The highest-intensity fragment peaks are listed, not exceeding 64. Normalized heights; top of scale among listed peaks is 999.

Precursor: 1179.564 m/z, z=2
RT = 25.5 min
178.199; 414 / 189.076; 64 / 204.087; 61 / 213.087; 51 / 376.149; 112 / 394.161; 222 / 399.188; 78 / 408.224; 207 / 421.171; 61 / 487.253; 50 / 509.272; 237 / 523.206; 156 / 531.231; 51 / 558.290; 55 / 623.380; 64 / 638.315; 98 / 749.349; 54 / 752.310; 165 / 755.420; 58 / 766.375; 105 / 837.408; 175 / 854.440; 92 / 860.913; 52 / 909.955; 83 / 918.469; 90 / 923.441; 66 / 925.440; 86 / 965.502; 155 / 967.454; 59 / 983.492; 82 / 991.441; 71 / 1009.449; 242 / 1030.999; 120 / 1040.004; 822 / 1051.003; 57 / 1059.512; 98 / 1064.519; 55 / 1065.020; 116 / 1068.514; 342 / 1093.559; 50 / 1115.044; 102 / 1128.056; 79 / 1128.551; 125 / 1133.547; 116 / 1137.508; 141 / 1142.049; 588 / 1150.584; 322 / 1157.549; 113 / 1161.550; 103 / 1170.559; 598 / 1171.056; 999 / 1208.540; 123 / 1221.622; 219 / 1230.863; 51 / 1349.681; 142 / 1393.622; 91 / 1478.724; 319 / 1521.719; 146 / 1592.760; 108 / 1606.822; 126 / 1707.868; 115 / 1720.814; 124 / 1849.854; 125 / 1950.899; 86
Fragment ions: y4 (408.22), y5 +T (509.27), y6 +E (638.32), y7 +Q (766.38), y8 +A (837.41), y9 +K (965.50), y10 +Q (1093.56), y11 +G (1150.58), y12 +A (1221.62), y13 +Q (1349.68), y14 +E (1478.72), y15 +K (1606.82), y16 +T (1707.87), y16(2+) (854.44), y17(2+) +Q (918.47), y19(2+) +YE (1064.52), y20(2+) +T (1115.04), b3 +(+42.01)-STY (394.16), b4 +E (523.21), b6 +QT (752.31), b8 +KE (1009.45), b9 +Q (1137.51), b10 +A (1208.54), b12 +GQ (1393.62), b13 +K (1521.72), b14 +A (1592.76), b15 +Q (1720.81), b15(2+) (860.91), b16 +E (1849.85), b16(2+) (925.44), b17 +T (1950.90), b18(2+) +K (1040.00), b19(2+) +G (1068.51), b20(2+) +F (1142.05), y7-NH3 (749.35), y17-NH3(2+) (909.96), b2-H2O (213.09), b3-H2O (376.15), b8-H2O (991.44), b18-H2O(2+) (1031.00), b19-H2O(2+) (1059.51), prec-H2O(2+) (1170.56), prec-NH3(2+) (1171.06), YEQ internal (421.17), EQTK internal (487.25), y19(2+)+i (1065.02)
Likeliest peptide: (+42.01)-STYEQTKEQAGQKAQETKGFG (confidence 99%)
Elemental formula: C100H156N28O38
Theoretical neutral mass: 2357.1135 Da
Explained intensity: 84%
Organism: Physcomitrium patens
Neutral mass: 2357.113 Da
Stretches of unproven order: none

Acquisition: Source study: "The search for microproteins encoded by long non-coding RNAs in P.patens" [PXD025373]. Origin (species): Physcomitrium patens. Peptidomic mass spectrometry of the moss Physcomitrella patens was used to validate translation of small open reading frames predicted in long non-coding RNAs. The sample: material: gametophore; extract: endogenous peptides. Digestion: none; peptides measured without protease treatment. Spectra from Q Exactive HF, fragmentation method HCD.